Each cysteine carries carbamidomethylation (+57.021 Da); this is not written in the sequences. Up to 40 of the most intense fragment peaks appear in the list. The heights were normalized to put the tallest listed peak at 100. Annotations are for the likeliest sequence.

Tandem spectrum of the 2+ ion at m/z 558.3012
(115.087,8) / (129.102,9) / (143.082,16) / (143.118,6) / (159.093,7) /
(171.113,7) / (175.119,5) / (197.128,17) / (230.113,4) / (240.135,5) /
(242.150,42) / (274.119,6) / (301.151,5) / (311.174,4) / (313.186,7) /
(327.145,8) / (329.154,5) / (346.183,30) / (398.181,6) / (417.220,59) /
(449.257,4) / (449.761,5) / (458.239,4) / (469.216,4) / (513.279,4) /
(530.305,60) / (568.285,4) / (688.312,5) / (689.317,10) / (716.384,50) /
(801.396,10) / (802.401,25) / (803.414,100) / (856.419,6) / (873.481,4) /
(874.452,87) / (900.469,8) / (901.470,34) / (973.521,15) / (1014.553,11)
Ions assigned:
m/z 175.12: y1 +R
m/z 346.18: y4 +GGG
m/z 417.22: y5 +A
m/z 530.31: y6 +L
m/z 716.38: y7 +W
m/z 803.41: y8 +S
m/z 874.45: y9 +A
m/z 973.52: y10 +V
m/z 143.08: b2 +AA
m/z 242.15: b3 +V
m/z 313.19: b4 +A
m/z 329.15: y4-NH3
m/z 513.28: y6-NH3
m/z 568.29: b6-H2O
m/z 115.09: a2
m/z 143.12: int(AV-CO)
m/z 171.11: int(AV)
m/z 274.12: int(SW)
m/z 458.24: int(ASWL)
m/z 159.09: imm(W)
Candidate peptides: {"AAVASWLAGGGR": 0.99}
Calculated monoisotopic mass: 1114.5883 Da
Error: -0.4 ppm
Explained intensity: 74%
Protein's organism: Homo sapiens
Measured neutral mass: 1114.588 Da

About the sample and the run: Derived from Homo sapiens. Fragmentation mode: HCD.